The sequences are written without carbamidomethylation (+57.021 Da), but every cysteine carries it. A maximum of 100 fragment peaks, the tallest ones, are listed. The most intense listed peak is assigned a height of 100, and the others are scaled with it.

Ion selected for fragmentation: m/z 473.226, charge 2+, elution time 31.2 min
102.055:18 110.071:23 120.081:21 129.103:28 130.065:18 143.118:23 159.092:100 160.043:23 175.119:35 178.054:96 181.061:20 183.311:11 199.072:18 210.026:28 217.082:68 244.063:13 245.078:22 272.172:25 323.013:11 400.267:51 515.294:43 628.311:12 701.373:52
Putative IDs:
1) DEWDKPR (high)
Modified residues: none | Chemical formula: C41H60N12O14 | Calculated monoisotopic mass: 944.4352 Da | Matched intensity: 54% | Cleavages seen: 5 of 6 | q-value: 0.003 | Observed mass: 944.437 Da | Order taken from the database: D1-E2
Assignments: {"175.119": "y1 +R", "272.172": "y2 +P", "400.267": "y3 +K", "515.294": "y4 +D", "701.373": "y5 +W", "245.078": "b2 +DE", "217.082": "a2", "102.055": "Imm-E", "159.092": "Imm-W"}

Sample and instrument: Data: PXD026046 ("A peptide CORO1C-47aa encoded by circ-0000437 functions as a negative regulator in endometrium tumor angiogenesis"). In terms of species, the sample is from Homo sapiens. Conditions of this sample: strain: Ishikawa; material: cells; treatment: anti-HA immunoprecipitation. The proteins were cleaved with trypsin. The instrument in this experiment was LTQ Orbitrap Elite; ions were fragmented by HCD.